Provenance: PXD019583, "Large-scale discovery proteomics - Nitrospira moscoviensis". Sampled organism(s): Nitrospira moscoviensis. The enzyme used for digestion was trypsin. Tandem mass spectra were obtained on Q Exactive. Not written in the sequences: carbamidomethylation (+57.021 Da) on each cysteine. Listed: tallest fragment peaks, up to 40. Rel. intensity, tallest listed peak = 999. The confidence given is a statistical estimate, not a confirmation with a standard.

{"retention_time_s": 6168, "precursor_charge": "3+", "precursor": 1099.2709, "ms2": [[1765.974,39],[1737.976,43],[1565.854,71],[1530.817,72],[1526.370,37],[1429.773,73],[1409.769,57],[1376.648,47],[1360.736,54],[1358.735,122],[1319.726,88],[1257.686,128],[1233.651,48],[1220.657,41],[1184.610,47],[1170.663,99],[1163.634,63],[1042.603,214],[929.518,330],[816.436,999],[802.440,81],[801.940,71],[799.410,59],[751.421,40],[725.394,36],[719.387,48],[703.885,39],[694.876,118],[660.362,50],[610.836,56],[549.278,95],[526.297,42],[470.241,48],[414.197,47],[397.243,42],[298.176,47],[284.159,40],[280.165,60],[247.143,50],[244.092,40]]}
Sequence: FVPSIVGDRPDLIGVSITATSQIIPGLTLCR (confidence 90%)
Share of listed intensity explained: 72%
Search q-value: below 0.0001
Protein match: Uncharacterized protein (NITMOv2_3622, A0A0K2GGQ1)
Measured neutral mass: 3294.791 Da
Assignments:
m/z 549.278: y4
m/z 719.387: y6
m/z 816.436: y7
m/z 929.518: y8
m/z 1042.603: y9
m/z 1170.663: y10
m/z 1257.686: y11
m/z 1358.735: y12
m/z 1429.773: y13
m/z 1530.817: y14
m/z 247.143: b2
m/z 1409.769: b13
m/z 1565.854: b15
m/z 1765.974: b17
m/z 799.410: y7-NH3
m/z 526.297: b5-H2O
m/z 1737.976: a17
m/z 280.165: int PSI-H2O
m/z 284.159: int VPS
m/z 298.176: int PSI
m/z 397.243: int VPSI